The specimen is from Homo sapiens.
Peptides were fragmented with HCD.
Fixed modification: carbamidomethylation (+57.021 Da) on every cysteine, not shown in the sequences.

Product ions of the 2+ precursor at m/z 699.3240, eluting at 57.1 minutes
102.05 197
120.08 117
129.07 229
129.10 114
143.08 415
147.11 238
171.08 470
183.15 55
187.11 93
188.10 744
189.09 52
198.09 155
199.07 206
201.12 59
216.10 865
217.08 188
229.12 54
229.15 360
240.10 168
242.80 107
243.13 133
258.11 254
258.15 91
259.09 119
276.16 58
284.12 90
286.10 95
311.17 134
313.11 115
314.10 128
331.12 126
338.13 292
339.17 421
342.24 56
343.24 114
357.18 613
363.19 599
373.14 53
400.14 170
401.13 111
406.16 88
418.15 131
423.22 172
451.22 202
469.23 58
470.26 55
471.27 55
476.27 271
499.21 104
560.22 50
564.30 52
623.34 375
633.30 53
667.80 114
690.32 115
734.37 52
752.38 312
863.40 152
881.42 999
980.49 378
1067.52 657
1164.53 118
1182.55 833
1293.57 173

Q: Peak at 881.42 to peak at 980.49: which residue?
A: Observed 99.07, residue mass 99.07, matched to valine (V).

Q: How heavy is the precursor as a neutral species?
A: Neutral mass = 2 × (m/z − 1.00728) = 1396.633 Da.

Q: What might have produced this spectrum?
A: NTDSVEEFLSEK
Match confidence: 0.99
Not ruled out: none

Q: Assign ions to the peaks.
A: [(102.05, "imm. E"), (120.08, "imm. F"), (129.10, "y1-H2O"), (147.11, "y1"), (187.11, "int. SV"), (188.10, "a2"), (189.09, "int. TD-CO"), (198.09, "b2-H2O"), (199.07, "b2-NH3"), (201.12, "int. LS"), (216.10, "b2"), (217.08, "int. TD"), (229.12, "int. VE"), (258.15, "y2-H2O"), (259.09, "int. EE"), (276.16, "y2"), (313.11, "b3-H2O"), (314.10, "b3-NH3"), (331.12, "b3"), (363.19, "y3"), (400.14, "b4-H2O"), (401.13, "b4-NH3"), (406.16, "int. EEF"), (418.15, "b4"), (476.27, "y4"), (499.21, "b5-H2O"), (623.34, "y5"), (633.30, "y11-H2O²⁺"), (690.32, "precursor-H2O²⁺"), (734.37, "y6-H2O"), (752.38, "y6"), (863.40, "y7-H2O"), (881.42, "y7"), (980.49, "y8"), (1067.52, "y9"), (1164.53, "y10-H2O"), (1182.55, "y10")]